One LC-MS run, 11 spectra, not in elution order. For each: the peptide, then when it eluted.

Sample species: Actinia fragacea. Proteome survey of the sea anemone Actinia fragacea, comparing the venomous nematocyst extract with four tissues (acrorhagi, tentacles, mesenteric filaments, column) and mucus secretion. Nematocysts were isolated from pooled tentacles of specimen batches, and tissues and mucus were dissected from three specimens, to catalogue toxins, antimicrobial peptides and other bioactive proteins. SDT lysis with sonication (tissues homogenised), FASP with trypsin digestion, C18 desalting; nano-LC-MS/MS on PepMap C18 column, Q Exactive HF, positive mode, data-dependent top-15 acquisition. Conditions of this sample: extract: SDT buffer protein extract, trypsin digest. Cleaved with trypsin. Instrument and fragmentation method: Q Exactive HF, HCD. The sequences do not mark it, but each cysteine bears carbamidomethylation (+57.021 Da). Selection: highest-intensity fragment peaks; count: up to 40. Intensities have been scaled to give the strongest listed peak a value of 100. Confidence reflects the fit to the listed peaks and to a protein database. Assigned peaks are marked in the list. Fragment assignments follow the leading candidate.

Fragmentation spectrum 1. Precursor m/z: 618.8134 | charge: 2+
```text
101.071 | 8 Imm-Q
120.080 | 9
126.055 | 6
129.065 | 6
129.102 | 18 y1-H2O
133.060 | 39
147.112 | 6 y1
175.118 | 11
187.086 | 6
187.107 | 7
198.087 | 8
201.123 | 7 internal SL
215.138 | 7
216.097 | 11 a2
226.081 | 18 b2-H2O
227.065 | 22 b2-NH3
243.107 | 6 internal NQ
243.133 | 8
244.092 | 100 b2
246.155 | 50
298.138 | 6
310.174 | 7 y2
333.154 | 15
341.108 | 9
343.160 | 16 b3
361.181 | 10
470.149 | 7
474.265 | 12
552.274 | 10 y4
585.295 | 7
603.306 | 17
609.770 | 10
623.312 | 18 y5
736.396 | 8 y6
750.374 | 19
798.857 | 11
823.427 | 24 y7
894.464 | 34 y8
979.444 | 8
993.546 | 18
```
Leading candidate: DQVASLANQYK (0.99)
tR = 33.0 min

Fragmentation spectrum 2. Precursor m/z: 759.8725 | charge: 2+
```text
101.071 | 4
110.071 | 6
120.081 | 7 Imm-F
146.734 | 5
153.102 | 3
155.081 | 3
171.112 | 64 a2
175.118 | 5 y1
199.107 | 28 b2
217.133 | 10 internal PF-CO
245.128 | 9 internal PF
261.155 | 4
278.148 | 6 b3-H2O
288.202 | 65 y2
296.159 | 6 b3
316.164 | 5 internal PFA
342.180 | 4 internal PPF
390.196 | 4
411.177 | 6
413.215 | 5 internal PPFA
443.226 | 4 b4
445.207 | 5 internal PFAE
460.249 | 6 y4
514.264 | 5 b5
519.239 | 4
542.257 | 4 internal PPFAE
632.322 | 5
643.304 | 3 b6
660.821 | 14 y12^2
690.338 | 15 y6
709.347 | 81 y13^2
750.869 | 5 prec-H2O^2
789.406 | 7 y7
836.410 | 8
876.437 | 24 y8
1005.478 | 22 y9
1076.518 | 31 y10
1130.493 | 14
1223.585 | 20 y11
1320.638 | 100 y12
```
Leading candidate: TPPFAESVTEGDIR (0.99)
Probable co-eluting peptide: SWHPDHFTCAGCGDSLQNQGFIEEGGK, 4+, precursor 759.32. Ions: 261.16 (y3) | 390.20 (y4) | 411.18 (b3) | 519.24 (y5) | 632.32 (y6) | 836.41 (y8)
tR = 44.3 min

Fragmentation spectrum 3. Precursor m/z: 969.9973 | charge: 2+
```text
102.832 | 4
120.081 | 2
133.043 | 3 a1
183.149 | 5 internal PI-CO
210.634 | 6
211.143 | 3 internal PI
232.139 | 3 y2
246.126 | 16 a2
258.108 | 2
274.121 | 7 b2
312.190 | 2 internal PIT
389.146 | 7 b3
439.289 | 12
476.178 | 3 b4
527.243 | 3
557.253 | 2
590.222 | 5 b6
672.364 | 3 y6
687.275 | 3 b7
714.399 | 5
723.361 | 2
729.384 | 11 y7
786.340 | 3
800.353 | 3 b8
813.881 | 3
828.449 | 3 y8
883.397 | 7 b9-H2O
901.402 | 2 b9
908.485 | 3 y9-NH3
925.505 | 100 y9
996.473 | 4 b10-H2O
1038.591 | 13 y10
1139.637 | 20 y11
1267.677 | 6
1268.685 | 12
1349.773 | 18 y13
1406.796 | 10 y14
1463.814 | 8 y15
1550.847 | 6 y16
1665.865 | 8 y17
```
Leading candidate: CIDSGGPITIPVGPETLGR (0.99)
tR = 62.0 min

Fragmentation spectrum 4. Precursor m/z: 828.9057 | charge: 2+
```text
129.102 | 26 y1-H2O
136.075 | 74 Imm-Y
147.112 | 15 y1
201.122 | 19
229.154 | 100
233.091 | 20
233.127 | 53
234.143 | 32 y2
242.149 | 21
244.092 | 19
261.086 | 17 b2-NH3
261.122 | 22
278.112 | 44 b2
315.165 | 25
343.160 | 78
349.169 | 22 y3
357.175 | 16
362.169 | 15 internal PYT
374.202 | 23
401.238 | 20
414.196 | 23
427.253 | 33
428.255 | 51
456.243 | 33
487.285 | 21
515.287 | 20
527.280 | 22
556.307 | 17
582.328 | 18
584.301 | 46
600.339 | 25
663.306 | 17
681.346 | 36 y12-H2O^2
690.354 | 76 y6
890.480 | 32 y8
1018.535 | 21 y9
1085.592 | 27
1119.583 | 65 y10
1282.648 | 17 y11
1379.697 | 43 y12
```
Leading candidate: YNPYTQTVEVIDSK (0.99)
tR = 48.8 min

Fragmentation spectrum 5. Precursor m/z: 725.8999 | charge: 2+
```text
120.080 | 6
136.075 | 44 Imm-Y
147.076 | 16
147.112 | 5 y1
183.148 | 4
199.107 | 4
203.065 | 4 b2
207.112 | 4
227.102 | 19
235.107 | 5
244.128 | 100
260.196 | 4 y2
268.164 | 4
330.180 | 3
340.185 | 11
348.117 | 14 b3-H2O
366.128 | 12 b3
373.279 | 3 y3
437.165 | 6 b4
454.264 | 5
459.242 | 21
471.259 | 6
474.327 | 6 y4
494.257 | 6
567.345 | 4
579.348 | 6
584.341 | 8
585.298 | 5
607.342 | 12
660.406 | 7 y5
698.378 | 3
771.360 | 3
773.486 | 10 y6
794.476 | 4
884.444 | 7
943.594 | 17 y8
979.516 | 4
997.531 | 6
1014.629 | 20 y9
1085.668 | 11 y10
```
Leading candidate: DSYAAGILWTIIK (0.99)
tR = 75.8 min

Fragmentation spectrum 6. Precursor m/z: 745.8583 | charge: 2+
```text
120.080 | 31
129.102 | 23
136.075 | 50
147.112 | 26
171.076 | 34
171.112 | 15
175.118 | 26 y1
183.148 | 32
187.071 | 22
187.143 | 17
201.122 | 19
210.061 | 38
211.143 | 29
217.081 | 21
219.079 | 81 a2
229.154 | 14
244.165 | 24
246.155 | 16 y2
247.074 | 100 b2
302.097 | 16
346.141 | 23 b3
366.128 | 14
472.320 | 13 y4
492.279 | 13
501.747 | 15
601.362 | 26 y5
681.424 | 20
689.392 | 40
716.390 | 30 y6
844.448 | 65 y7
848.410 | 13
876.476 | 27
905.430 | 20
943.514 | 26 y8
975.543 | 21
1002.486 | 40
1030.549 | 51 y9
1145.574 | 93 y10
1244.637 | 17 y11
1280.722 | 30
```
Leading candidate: DMVDSVQDELLAR (0.99)
tR = 63.2 min

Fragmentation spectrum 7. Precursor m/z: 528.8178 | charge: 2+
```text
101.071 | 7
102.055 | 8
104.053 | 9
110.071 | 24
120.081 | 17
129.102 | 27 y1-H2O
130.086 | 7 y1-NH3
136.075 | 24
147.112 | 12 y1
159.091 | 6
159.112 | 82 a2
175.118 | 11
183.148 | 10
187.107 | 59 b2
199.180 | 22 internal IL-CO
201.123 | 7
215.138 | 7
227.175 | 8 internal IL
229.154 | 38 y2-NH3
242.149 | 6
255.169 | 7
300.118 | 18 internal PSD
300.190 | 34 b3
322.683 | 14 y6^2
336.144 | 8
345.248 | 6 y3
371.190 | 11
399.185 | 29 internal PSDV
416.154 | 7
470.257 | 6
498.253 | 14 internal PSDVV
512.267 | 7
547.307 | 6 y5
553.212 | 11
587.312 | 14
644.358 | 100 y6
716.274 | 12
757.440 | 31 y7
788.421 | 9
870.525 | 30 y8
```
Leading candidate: SVILPSDVVK (0.99)
tR = 42.0 min

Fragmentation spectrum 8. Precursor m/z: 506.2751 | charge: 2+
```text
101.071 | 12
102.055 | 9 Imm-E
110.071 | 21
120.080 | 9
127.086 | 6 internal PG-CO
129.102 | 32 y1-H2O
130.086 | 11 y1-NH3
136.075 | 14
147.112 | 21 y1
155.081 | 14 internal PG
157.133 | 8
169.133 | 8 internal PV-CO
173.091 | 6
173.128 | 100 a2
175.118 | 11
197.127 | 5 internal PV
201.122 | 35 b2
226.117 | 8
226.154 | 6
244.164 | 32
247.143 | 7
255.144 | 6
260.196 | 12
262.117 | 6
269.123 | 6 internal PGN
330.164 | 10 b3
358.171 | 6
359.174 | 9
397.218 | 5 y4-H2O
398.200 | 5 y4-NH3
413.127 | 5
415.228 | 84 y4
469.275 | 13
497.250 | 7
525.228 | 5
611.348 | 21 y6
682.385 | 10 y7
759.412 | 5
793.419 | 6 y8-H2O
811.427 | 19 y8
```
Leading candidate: TVEAPVPGNK (0.99)
tR = 17.8 min

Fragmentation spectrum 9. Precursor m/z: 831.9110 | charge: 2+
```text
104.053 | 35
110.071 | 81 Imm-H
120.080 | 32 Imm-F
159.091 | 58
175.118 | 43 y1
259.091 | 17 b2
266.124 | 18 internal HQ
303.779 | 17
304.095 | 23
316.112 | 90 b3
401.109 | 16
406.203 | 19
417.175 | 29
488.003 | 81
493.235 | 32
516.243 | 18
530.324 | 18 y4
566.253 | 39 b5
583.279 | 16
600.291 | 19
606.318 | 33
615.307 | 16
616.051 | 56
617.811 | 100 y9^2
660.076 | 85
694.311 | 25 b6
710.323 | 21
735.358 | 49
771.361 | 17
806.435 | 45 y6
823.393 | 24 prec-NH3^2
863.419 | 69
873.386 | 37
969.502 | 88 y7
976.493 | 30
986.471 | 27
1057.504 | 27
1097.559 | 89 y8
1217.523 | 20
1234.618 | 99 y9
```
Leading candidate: [Acetyl]-SEGIHQYFEEILR (0.99)
tR = 72.6 min

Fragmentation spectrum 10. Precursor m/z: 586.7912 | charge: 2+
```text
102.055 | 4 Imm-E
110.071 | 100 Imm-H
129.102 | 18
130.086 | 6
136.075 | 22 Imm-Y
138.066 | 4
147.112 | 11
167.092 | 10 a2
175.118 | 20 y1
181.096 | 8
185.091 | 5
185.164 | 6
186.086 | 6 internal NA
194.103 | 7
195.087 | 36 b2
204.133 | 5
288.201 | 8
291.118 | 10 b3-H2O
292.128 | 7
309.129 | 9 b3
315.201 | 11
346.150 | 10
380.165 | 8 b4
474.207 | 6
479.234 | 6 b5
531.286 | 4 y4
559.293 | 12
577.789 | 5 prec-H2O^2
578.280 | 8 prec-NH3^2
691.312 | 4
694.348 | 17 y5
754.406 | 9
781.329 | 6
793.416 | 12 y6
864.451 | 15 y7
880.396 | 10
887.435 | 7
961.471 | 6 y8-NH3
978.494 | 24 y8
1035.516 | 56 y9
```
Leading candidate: HGNAVYLNER (0.99)
tR = 13.6 min

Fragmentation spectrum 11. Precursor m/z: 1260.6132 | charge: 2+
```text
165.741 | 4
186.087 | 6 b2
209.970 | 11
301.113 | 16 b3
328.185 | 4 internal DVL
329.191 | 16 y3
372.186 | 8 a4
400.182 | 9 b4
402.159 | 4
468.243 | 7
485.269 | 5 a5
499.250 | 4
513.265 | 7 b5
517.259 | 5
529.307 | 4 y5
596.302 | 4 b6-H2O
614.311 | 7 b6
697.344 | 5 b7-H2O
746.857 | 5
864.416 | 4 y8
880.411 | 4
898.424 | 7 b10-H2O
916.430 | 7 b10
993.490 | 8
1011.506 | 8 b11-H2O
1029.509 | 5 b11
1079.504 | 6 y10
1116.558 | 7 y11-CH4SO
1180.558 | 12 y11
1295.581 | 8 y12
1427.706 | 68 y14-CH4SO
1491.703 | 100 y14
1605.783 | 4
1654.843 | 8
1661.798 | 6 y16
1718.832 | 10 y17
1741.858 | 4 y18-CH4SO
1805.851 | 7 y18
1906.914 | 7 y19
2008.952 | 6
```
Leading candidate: GQDVLTTSGGIPVDTNTSTM[Oxidation]TVGPR (0.99)
tR = 48.5 min